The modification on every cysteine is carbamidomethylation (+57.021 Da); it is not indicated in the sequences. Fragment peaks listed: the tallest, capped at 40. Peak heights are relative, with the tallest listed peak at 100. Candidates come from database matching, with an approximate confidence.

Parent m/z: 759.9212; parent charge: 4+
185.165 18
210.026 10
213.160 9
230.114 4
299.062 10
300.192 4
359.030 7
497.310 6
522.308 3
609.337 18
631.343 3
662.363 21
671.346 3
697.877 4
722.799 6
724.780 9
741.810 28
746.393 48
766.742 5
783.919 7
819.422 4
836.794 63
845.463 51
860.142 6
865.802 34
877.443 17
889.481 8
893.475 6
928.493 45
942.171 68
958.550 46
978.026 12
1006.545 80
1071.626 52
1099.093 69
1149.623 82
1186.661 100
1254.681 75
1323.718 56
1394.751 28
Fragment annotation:
522.308 → y4
609.337 → y5 +S
746.393 → y6 +H
845.463 → y7 +V
958.550 → y8 +L
1071.626 → y9 +L
1186.661 → y10 +D
1323.718 → y11 +H
662.363 → y11++
1394.751 → y12 +A
697.877 → y12++
783.919 → y14++ +TA
928.493 → y17++ +AAF
978.026 → y18++ +V
1006.545 → y19++ +G
1099.093 → y21++ +GK
1149.623 → y22++ +T
766.742 → y22+++
1254.681 → y24++ +PL
836.794 → y24+++
865.802 → y25+++ +S
889.481 → y26+++ +A
942.171 → y28+++ +SA
213.160 → b2 +VL
300.192 → b3 +S
185.165 → a2
230.114 → SAA internal
497.310 → PLTGK internal
Top candidate: VLSAASPLTGKGVAAFTAAHDLLVHSALYR
Estimated confidence: 0.99
Runners-up: nothing close
Theoretical neutral mass: 3035.6556 Da
Precursor error: +0.0 ppm
Organism: Chlamydomonas reinhardtii
Order not fixed by the main ion series: V1-L2, P7-L8, G10-K11, A14-F16, T17-A18, A27-R30

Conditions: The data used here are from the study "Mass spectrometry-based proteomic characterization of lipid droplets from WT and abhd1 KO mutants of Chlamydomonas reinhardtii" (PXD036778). The sample originates from Chlamydomonas reinhardtii. The sample: material: isolated lipid droplets; treatment: nitrogen starvation; genotype: abhd1-1 knockout. The digest was prepared with trypsin. Recorded on Q Exactive HF.